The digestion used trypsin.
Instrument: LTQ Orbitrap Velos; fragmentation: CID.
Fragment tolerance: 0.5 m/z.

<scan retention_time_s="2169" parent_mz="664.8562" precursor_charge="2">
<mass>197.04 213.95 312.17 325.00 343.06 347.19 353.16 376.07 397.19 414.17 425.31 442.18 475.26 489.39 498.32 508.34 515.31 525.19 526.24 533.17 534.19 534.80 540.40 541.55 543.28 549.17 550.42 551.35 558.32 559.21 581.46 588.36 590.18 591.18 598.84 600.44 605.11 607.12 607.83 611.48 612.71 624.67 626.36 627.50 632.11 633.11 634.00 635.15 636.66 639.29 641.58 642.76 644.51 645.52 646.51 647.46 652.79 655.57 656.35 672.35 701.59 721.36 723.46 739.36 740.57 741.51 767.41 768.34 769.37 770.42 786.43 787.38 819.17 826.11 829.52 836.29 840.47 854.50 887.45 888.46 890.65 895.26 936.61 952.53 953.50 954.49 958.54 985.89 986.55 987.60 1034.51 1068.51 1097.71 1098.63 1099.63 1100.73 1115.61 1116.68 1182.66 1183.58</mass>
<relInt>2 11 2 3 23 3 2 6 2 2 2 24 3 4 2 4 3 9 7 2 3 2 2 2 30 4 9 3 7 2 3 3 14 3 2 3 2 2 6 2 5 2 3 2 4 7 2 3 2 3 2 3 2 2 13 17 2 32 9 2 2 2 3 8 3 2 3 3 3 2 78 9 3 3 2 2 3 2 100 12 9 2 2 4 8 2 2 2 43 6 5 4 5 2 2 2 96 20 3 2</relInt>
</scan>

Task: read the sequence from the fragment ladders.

A neutral mass of 1327.698 Da follows from the precursor at m/z 664.8562 with charge 2+.

y fragments, read from the C-terminus, starting with one water and one proton (19.018):
y ion 376.07: +357.05 = a gap (residues unknown)
y ion 590.18: +214.11 = a gap that fits D + V, or L/I + T (order open)
y ion 786.43: +196.25 = a gap that fits P + V (order open)
y ion 887.45: +101.02 = T
y ion 986.55: +99.10 = V
y ion 1115.61: +129.06 = E
Last y ion to MH+: 213.10 = a gap that fits G + R, or N + V (order open)

b ladder, read from the N-terminal end, beginning with a proton (1.007):
b2 213.95: +212.94 = a gap that fits G + R, or N + V (order open)
b3 343.06: +129.11 = E
b4 442.18: +99.12 = V
b5 543.28: +101.10 = T
b7 739.36: +196.08 = a gap that fits P + V (order open)
b8 840.47: +101.11 = T
b9 953.50: +113.03 = L/I
b10 1068.51: +115.01 = D
b11 1182.66: +114.15 = N
Whole peptide (MH+, less water) minus the last b ion: 128.03 = K/Q

Together the steps give {212.94}EVT{196.08}TLDN(K/Q), with each open stretch written as its mass. L = Leu or Ile.

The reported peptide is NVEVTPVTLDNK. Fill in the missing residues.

Gap 212.94 -> NV (213.111)
Gap 196.08 -> PV (196.121)
Whole peptide: calculated 1327.698 Da, measured 1327.698.

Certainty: 99%
Labelled peaks: 887.45 y8 | 1115.61 y10 | 786.43 y7 | 986.55 y9 | 655.57 precursor-H2O++ | 543.28 b5 | 442.18 b4 | 343.06 b3 | 1116.68 y10 13C | 590.18 y5 | 888.46 y8 13C | 213.95 b2 | 787.38 y7 13C | 525.19 b5-H2O | 953.50 b9 | 739.36 b7 | 987.60 y9 13C | 607.83 y11++ | 376.07 y3 | 1068.51 b10 | 769.37 y7-NH3 | 840.47 b8 | 768.34 y7-H2O | 1182.66 b11 | 591.18 y5 13C | 515.31 a5 | 425.31 b4-NH3 | 414.17 a4 | 721.36 b7-H2O | 770.42 y7-NH3 13C | 954.49 b9 13C | 1183.58 b11 13C